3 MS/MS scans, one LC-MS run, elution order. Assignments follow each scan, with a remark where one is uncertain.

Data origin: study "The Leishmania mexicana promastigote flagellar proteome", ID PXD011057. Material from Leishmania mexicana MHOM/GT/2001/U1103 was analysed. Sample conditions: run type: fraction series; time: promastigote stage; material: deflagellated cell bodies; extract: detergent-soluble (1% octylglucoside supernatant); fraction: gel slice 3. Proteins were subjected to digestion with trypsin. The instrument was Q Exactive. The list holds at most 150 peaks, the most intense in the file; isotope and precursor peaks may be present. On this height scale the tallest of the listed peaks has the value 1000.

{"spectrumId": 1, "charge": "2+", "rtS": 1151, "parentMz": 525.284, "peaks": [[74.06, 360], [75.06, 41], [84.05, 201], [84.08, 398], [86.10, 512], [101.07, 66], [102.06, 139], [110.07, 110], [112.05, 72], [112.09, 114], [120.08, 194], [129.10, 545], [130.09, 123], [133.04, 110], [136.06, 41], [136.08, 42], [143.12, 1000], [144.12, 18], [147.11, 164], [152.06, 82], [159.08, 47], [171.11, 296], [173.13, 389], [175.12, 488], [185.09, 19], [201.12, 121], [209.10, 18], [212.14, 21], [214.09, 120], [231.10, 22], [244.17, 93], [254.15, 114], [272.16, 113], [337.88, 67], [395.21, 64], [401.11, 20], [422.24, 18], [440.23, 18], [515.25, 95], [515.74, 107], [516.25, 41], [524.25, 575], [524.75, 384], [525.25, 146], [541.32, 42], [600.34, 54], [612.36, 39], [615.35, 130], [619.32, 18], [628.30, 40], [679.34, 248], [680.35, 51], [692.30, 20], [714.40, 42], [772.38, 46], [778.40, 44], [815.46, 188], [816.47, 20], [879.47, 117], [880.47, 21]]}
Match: GITVEQM(+15.99)KK
Probability: 60%
Matched peaks: [(147.11, "y1"), (679.34, "y5"), (440.23, "y7²⁺"), (171.11, "b2"), (272.16, "b3"), (129.10, "y1-H2O"), (130.09, "y1-NH3"), (615.35, "y5-CH4SO"), (815.46, "y7-CH4SO"), (254.15, "b3-H2O"), (143.12, "a2"), (244.17, "a3"), (74.06, "T immonium"), (84.05, "E-H2O immonium"), (84.08, "K-NH3 immonium"), (86.10, "L/I immonium"), (101.07, "Q immonium"), (102.06, "E immonium"), (144.12, "a2+i"), (680.35, "y5+i"), (816.47, "y7-CH4SO+i")]

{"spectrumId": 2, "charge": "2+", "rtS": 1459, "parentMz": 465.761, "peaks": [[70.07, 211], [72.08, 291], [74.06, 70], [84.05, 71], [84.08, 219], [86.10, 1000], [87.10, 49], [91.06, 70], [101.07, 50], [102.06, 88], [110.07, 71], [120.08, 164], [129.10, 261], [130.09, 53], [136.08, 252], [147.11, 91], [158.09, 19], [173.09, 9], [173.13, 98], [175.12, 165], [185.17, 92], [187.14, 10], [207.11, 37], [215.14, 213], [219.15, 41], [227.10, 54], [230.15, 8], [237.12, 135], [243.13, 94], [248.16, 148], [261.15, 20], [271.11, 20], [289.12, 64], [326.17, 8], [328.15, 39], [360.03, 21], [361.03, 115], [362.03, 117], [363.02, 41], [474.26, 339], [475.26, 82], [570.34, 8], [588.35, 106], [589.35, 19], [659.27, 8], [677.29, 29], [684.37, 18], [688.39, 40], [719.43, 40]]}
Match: LETIPETK
Probability: 60%
Matched peaks: [(147.11, "y1"), (248.16, "y2"), (474.26, "y4"), (688.39, "y6"), (243.13, "b2"), (129.10, "y1-H2O"), (130.09, "y1-NH3"), (230.15, "y2-H2O"), (326.17, "b3-H2O"), (215.14, "a2"), (227.10, "internal-PE"), (328.15, "internal-PET"), (70.07, "P immonium"), (74.06, "T immonium"), (84.05, "E-H2O immonium"), (84.08, "K-NH3 immonium"), (86.10, "L/I immonium"), (102.06, "E immonium"), (87.10, "L/I immonium+i"), (475.26, "y4+i")]

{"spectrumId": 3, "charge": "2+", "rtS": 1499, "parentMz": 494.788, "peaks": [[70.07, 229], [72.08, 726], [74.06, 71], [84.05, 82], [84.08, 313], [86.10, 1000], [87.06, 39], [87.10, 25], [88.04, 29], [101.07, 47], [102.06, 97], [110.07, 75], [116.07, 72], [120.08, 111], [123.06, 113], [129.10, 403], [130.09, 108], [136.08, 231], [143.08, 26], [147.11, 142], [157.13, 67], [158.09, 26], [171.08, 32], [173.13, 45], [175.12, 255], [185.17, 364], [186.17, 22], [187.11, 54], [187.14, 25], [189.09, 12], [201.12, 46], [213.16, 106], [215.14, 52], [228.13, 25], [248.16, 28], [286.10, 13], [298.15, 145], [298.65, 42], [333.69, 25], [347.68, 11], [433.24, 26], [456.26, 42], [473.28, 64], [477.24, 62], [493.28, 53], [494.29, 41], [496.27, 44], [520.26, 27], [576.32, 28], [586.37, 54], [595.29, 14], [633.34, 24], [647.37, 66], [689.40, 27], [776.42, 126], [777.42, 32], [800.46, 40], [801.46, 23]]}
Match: VLETLNATK
Probability: 70%
Matched peaks: [(147.11, "y1"), (248.16, "y2"), (433.24, "y4"), (647.37, "y6"), (776.42, "y7"), (213.16, "b2"), (129.10, "y1-H2O"), (130.09, "y1-NH3"), (185.17, "a2"), (187.14, "internal-TL-CO"), (215.14, "internal-TL"), (228.13, "internal-LN"), (72.08, "V immonium"), (74.06, "T immonium"), (84.05, "E-H2O immonium"), (84.08, "K-NH3 immonium"), (86.10, "L/I immonium"), (87.06, "N immonium"), (102.06, "E immonium"), (87.10, "L/I immonium+i"), (186.17, "a2+i"), (777.42, "y7+i")]